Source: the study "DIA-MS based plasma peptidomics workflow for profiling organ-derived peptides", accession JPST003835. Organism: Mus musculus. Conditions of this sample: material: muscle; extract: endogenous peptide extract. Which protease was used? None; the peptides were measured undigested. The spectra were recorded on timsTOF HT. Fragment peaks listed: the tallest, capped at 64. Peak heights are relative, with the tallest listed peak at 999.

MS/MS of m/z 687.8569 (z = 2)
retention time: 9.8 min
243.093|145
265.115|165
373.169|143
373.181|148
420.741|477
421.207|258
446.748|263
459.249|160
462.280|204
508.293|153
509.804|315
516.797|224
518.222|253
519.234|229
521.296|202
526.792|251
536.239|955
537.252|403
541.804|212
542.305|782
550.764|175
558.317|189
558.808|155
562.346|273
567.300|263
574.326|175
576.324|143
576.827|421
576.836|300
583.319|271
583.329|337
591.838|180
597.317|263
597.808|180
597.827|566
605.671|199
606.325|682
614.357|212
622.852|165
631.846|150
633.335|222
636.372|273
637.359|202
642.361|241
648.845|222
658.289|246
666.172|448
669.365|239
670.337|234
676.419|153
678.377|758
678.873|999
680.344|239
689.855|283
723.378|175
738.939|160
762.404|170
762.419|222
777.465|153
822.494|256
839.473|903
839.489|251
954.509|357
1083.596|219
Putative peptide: YEKDPKRIYY
Confidence: 0.99
Monoisotopic mass: 1373.6980 Da | Error: +0.9 ppm | Bond coverage: 6 of 9 | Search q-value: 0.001 | Measured neutral mass: 1373.699 Da | Order not shown by the fragments: P5-R7, I8-Y9
Interpreted peaks: 536.239 is b4; 839.473 is y6; 606.325 is y9++; 954.509 is y7; 597.317 is b9++; 421.207 is b3; 518.222 is b4-H2O; 541.804 is y8++; 597.808 is y9-NH3++; 265.115 is a2; 459.249 is b7++; 373.169 is internal-EKD